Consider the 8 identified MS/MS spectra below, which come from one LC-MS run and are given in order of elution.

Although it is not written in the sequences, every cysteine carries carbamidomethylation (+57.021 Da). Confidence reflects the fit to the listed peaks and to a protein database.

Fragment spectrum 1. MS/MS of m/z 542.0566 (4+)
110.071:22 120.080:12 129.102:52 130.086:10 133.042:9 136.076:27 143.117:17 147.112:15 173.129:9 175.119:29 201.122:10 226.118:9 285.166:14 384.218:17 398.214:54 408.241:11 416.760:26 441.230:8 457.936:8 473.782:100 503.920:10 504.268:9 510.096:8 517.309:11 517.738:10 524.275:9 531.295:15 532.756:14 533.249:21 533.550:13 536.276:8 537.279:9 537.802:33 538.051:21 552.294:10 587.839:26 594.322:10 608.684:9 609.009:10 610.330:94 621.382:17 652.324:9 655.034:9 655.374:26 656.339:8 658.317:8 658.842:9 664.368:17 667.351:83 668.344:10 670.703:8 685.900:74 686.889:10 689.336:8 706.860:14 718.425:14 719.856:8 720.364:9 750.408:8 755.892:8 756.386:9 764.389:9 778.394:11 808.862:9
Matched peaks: y1 (175.12), b6++ (285.17), b8++ (398.21), y7++ (416.76), y8++ (473.78), y9++ (531.30), p-NH3++++ (537.80), p-NH3++++ isotope (538.05), b6-NH3 (552.29), y10++ (587.84), b17+++ (594.32), y16+++ (608.68), b12++ (610.33), y5-NH3 (621.38), b13-NH3++ (658.84), b19+++ (664.37), b13++ (667.35), y12++ (685.90), b15-NH3++ (755.89), b8-NH3 (778.39)
Candidates:
- GGARARPEPVLDNPPPRPIR (confidence 0.99)
Molecular formula: C94H157N33O26; Precursor error: -0.2 ppm; Share of listed intensity explained: 55%; Bond coverage: 9 of 19

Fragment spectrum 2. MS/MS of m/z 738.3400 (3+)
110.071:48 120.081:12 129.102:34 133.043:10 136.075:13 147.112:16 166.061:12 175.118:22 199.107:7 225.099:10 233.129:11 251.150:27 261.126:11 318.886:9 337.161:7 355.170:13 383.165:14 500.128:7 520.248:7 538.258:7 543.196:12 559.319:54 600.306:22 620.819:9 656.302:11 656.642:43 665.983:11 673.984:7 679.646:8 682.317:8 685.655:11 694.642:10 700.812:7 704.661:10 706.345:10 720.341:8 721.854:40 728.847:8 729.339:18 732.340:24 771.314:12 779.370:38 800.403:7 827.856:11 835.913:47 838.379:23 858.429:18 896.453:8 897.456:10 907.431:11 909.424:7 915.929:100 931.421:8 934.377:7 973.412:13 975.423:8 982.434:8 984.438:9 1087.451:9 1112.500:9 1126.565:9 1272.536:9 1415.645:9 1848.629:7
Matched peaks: H immonium (110.07), C(cam) immonium (133.04), y1 (175.12), internal-SH (225.10), a4 (355.17), b4 (383.17), b5 (543.20), y5 (559.32), y11++ (620.82), y17+++ (656.64), internal-PERPSD (682.32), y19+++ (704.66), y13++ (721.85), p-H2O+++ (732.34), b7 (771.31), y14++ (779.37), b15++ (827.86), y15++ (835.91), y8 (858.43), y16++ (915.93), y17++ (984.44), y10-NH3 (1126.57)
Candidates:
- TGSHCLDMAPERPSDSPSLR (confidence 0.90)
Molecular formula: C89H145N29O33S2; Precursor error: -0.9 ppm; Share of listed intensity explained: 55%; Bond coverage: 10 of 19

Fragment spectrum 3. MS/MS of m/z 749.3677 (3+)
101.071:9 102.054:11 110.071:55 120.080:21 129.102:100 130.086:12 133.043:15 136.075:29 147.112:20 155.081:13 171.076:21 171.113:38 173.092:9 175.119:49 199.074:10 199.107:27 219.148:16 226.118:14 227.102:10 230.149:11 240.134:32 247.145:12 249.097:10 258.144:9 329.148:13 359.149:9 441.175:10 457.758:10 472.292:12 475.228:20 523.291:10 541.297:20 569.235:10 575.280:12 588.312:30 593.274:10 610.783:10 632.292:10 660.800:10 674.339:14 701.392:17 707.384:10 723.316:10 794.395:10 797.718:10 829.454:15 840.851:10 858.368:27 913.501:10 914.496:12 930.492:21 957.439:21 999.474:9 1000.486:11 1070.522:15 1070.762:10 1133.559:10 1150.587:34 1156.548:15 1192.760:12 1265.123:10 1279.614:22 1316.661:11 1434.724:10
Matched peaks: Q immonium (101.07), E immonium (102.05), H immonium (110.07), Y immonium (136.08), a2 (171.11), y1 (175.12), b2 (199.11), internal-SSHE (441.18), y4 (475.23), y5 (588.31), y6 (701.39), y7 (829.45), y8 (930.49), y10-NH3 (1133.56), y10 (1150.59), y11 (1279.61)
Candidates:
- PTKESISSHEGYTQIIANDR (confidence 0.90)
Molecular formula: C95H152N28O35; Precursor error: -7.2 ppm; Share of listed intensity explained: 36%; Bond coverage: 9 of 19

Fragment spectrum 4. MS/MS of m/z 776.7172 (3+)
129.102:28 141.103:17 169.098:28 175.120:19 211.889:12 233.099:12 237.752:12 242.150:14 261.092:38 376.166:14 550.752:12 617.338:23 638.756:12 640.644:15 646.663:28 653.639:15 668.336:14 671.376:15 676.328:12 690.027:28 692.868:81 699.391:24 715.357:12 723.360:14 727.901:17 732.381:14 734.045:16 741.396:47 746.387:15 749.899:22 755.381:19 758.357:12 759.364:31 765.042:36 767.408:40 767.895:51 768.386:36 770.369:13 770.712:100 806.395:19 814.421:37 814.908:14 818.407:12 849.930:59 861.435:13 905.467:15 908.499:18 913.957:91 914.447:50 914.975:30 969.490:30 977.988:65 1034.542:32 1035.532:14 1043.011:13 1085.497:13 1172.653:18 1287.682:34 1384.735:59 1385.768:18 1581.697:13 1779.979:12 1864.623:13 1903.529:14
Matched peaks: y1 (175.12), a2 (233.10), b2 (261.09), y11++ (617.34), y18+++ (690.03), y13++ (749.90), p-H2O+++ (770.71), y7 (806.40), y14++ (814.42), b14++ (818.41), y15++ (849.93), y16++ (913.96), y17-NH3++ (969.49), y17++ (977.99), y18++ (1034.54)
Candidates:
- EMIQQAEQHTRVALESSQSR (confidence 0.98)
Molecular formula: C94H158N32O35S; Precursor error: +0.4 ppm; Share of listed intensity explained: 35%; Bond coverage: 10 of 19

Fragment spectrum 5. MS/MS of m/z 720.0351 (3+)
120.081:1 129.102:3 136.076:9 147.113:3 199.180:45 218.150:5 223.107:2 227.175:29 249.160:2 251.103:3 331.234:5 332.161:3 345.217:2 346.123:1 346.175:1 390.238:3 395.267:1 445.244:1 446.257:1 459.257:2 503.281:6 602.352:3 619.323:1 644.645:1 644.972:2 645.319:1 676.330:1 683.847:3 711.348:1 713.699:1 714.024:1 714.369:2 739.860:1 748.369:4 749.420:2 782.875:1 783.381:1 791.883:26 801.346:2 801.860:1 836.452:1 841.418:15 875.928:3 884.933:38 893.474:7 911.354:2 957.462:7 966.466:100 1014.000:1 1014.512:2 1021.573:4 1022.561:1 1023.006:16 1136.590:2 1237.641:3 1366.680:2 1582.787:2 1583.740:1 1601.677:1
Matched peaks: F immonium (120.08), y1-H2O (129.10), Y immonium (136.08), y1 (147.11), a2 (199.18), y2 (218.15), internal-YS-CO (223.11), b2 (227.18), internal-YS (251.10), y3 (331.23), internal-SEE (346.12), b3 (390.24), y4 (446.26), b4-H2O (459.26), y5 (503.28), y6 (602.35), y12++ (619.32), y18+++ (644.65), y13++ (683.85), y14-NH3++ (739.86), y14++ (748.37), y7 (749.42), y15-H2O++ (782.88), y15-H2O++ isotope (783.38), y15++ (791.88), y8 (836.45), y16++ (841.42), y17-H2O++ (875.93), y17++ (884.93), y9 (893.47), y18-H2O++ (957.46), y18++ (966.47), y19-H2O++ (1014.00), y10 (1021.57), y19++ (1023.01), y11 (1136.59), y12 (1237.64), y13 (1366.68)
Candidates:
- ILYSVSEETDKGSFVGDIAK (confidence 0.99)
Molecular formula: C96H152N22O34; Precursor error: -0.3 ppm; Share of listed intensity explained: 92%; Bond coverage: 19 of 19

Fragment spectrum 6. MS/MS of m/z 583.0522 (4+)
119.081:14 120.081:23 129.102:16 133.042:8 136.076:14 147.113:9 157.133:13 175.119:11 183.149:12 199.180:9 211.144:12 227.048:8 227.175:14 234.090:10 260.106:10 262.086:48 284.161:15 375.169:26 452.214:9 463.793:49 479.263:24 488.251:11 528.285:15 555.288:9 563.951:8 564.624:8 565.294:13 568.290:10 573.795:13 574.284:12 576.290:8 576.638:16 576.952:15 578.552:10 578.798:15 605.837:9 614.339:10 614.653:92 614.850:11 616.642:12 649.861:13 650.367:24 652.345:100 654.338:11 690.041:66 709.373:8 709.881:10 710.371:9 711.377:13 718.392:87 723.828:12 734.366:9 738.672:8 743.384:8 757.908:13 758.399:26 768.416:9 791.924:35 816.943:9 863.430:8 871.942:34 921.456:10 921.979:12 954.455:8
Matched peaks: F immonium (120.08), C(cam) immonium (133.04), y1 (175.12), internal-IL-CO (199.18), internal-IL (227.18), a2 (234.09), internal-VC (260.11), b2 (262.09), b3 (375.17), y8++ (479.26), b4 (488.25), y14+++ (528.29), p-H2O++++ (578.55), p-NH3++++ (578.80), y10++ (605.84), y16+++ (614.65), y17+++ (652.35), y18+++ (690.04), y13-NH3++ (709.88), y13++ (718.39), y19+++ (743.38), y14++ (791.92), y15-NH3++ (863.43), y15++ (871.94)
Candidates:
- TCILVCFPGAPRPSEEAIRR (confidence 0.99)
Molecular formula: C100H165N31O29S2; Precursor error: -1.5 ppm; Share of listed intensity explained: 57%; Bond coverage: 10 of 19

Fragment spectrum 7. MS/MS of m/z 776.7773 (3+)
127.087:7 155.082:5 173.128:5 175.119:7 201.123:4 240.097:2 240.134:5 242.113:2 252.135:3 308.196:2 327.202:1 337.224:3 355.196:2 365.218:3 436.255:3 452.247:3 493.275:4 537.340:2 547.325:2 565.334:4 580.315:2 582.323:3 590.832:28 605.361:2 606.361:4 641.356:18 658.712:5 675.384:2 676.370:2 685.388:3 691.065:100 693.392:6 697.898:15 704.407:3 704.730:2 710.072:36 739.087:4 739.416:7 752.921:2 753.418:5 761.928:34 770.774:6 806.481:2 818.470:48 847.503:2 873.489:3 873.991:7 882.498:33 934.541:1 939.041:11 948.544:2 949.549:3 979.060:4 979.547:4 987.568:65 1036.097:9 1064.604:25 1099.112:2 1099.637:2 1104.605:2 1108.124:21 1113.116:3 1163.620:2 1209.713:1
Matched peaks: internal-GP-CO (127.09), internal-GP (155.08), a2 (173.13), y1 (175.12), b2 (201.12), b3-H2O (240.13), internal-SGP (242.11), internal-GPP (252.14), internal-PPL (308.20), a4 (327.20), b4 (355.20), internal-GPPL (365.22), internal-PPLQ (436.26), b5 (452.25), a6 (537.34), b6-H2O (547.33), b6 (565.33), y9-NH3++ (582.32), y9++ (590.83), y10++ (641.36), b7-H2O (675.38), b7-NH3 (676.37), y17+++ (691.07), b7 (693.39), y11++ (697.90), y18+++ (710.07), y19+++ (739.09), y19+++ isotope (739.42), y12-H2O++ (752.92), y12-NH3++ (753.42), y12++ (761.93), p-H2O+++ (770.77), b8 (806.48), y13++ (818.47), y14-H2O++ (873.49), y14-NH3++ (873.99), y14++ (882.50), b9 (934.54), y15++ (939.04), y16-NH3++ (979.06), y16++ (987.57), y17++ (1036.10), y18++ (1064.60), y19-H2O++ (1099.11), y19++ (1108.12)
Candidates:
- LSGPPLQLQLTPPLQLRWDR (confidence 0.99)
Molecular formula: C107H174N30O28; Precursor error: -0.6 ppm; Share of listed intensity explained: 92%; Bond coverage: 12 of 19

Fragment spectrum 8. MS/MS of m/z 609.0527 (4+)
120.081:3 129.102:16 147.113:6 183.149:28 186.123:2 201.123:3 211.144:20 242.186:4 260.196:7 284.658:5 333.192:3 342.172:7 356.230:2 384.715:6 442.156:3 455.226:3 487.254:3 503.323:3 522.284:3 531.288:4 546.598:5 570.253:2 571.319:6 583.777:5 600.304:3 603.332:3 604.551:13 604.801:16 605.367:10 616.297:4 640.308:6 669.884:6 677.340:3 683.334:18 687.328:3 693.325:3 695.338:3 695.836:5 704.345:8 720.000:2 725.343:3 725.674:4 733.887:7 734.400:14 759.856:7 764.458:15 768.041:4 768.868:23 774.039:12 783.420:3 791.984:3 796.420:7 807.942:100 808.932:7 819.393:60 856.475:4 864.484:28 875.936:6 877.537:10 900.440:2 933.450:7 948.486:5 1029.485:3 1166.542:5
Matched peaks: F immonium (120.08), y1-H2O (129.10), y1 (147.11), b2 (242.19), b5++ (284.66), y2 (333.19), b6++ (342.17), b3 (356.23), internal-NPDD (442.16), internal-KNPD (455.23), y12+++ (546.60), y8++ (583.78), p-H2O++++ (604.55), p-NH3++++ (604.80), b6 (683.33), y16+++ (693.33), y10-H2O++ (695.34), y10-NH3++ (695.84), y10++ (704.35), y11-H2O++ (759.86), y11++ (768.87), y18+++ (774.04), b7 (796.42), y12++ (819.39), y13++ (875.94), y6 (900.44), y14++ (933.45), y7 (1029.49), y8 (1166.54)
Candidates:
- LKNPDDLTEQIHEFLCFWK (confidence 0.99)
Molecular formula: C112H165N27O32S; Precursor error: -0.7 ppm; Share of listed intensity explained: 44%; Bond coverage: 13 of 18

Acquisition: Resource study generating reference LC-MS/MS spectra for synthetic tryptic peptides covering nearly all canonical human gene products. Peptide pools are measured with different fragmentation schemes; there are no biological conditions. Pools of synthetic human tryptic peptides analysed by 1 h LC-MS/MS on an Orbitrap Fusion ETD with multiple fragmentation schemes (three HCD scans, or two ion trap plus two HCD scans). Sample conditions: run type: standard. The peptide ions were fragmented by HCD. No biological sample was used; the peptides were synthesised.